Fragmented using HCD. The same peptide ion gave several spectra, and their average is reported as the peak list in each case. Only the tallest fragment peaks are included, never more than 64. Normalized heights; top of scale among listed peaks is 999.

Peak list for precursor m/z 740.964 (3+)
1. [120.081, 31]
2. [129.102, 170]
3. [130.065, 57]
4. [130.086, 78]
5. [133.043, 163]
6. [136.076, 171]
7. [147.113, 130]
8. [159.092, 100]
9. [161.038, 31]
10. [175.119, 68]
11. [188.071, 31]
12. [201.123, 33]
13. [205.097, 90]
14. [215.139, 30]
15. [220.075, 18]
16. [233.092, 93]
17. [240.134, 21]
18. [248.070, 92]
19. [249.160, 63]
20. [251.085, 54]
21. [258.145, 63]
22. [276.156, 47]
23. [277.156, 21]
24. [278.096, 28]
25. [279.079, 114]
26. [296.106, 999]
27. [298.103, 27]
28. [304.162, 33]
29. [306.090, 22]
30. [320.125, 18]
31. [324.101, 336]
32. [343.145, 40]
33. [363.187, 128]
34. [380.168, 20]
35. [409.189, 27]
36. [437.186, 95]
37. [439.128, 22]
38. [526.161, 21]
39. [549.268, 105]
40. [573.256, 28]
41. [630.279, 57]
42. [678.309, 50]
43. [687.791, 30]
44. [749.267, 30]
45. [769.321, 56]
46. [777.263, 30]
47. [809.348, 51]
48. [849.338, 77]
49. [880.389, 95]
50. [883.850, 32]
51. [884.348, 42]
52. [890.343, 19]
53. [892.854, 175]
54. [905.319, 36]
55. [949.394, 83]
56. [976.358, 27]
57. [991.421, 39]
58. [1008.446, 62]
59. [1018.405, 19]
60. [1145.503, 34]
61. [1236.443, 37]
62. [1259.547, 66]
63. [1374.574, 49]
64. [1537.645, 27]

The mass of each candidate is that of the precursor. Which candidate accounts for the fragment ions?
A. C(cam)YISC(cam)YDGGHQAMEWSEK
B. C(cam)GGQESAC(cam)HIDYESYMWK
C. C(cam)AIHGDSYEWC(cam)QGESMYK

C(cam)YISC(cam)YDGGHQAMEWSEK (A).

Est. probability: 99%
Identified fragments: a2 at 296.11, b2 at 324.10, y15^2 at 892.85, imm. Y at 136.08, y1-H2O at 129.10, a1 at 133.04, y1 at 147.11, y3 at 363.19, y4 at 549.27, imm. W at 159.09, y7 at 880.39, b3 at 437.19, int(SC(cam)) at 248.07, y16^2 at 949.39, y1-NH3 at 130.09, y14^2 at 849.34, y11 at 1259.55, y2-H2O at 258.15, int(YI-CO) at 249.16, y8 at 1008.45, y11^2 at 630.28, y13^2 at 769.32, y6 at 809.35, y5 at 678.31, y12 at 1374.57, y2 at 276.16, y15-NH3^2 at 884.35, y8-NH3 at 991.42, y9 at 1145.50, int(IS) at 201.12, y15-H2O^2 at 883.85, y12^2 at 687.79, y9^2 at 573.26, a3 at 409.19, y13 at 1537.65, b2-H2O at 306.09, int(C(cam)YD) at 439.13, int(YI) at 277.16, int(SC(cam)YD) at 526.16, int(GGHQ) at 380.17, int(SC(cam)-CO) at 220.08